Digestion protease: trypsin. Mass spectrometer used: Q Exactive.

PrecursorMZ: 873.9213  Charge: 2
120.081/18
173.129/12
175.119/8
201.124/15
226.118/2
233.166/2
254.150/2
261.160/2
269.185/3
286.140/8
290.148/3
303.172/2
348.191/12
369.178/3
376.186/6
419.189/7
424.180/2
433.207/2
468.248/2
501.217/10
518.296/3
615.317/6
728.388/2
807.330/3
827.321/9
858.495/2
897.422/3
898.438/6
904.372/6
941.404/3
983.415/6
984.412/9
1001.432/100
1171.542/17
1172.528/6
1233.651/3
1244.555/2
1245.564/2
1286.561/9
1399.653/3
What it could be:
1) TVFIDGLPPSWDEDR: high
Modifications: none; Precursor error: +1.1 ppm; Matched intensity: 83%; Cleavages seen: 10 of 14; Measured neutral mass: 1745.828 Da
Peak annotations:
ion	m/z
y8	1001.432
imm F	120.081
y10	1171.542
b2	201.124
a2	173.129
b3	348.191
y8++	501.217
y11	1286.561
y8-NH3	984.412
y1	175.119
int IDG	286.140
y3	419.189
b6-H2O	615.317
y8-H2O	983.415
y7	904.372
int FID	376.186
y6	807.330
y12	1399.653
y2	290.148
int FIDG	433.207
int FI-CO	233.166
b7-H2O	728.388
int FI	261.160